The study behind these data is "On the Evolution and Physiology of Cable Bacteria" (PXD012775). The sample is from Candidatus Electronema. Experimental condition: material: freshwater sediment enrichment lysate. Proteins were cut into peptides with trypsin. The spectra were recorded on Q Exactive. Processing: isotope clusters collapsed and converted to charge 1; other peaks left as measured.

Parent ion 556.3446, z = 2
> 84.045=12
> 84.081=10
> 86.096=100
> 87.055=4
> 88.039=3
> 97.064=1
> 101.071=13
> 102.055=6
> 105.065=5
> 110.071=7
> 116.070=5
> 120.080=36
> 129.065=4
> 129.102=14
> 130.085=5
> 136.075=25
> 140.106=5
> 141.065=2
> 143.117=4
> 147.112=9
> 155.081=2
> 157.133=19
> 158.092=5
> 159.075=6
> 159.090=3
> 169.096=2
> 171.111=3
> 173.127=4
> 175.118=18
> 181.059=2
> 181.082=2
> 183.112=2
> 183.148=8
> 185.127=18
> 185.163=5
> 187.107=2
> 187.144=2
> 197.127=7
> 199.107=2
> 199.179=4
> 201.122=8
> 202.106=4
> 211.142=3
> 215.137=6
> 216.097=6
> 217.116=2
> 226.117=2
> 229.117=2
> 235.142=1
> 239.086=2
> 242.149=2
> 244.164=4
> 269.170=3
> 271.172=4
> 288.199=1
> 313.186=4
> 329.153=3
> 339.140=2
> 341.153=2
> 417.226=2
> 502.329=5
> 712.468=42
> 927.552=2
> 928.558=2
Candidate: IASQPITLLR
Assignment confidence: 0.95
PTMs: none; Formula: C50H90N14O14; Calculated monoisotopic mass: 1110.6761 Da; Precursor mass error: -1.3 ppm; Share of listed intensity explained: 58%; Backbone bonds with an ion: 5 of 9; From protein: Ornithine carbamoyltransferase (CDV28_12014, A0A521G0V3); Position in protein: 198-207; Observed mass: 1110.675 Da
Fragment assignments:
m/z 84.045: immonium Q-NH3
m/z 86.096: immonium L/I
m/z 101.071: immonium Q
m/z 141.065: internal AS-H2O
m/z 157.133: a2
m/z 158.092: y1-NH3
m/z 159.075: internal AS
m/z 175.118: y1
m/z 183.148: internal PI-CO
m/z 185.127: b2
m/z 187.144: internal IT-CO
m/z 197.127: internal IT-H2O
m/z 211.142: internal PI
m/z 215.137: internal IT
m/z 216.097: internal SQ
m/z 226.117: internal QP
m/z 244.164: a3
m/z 271.172: y2-NH3
m/z 288.199: y2
m/z 502.329: y4
m/z 712.468: y6
m/z 927.552: y8
m/z 928.558: y8 M+1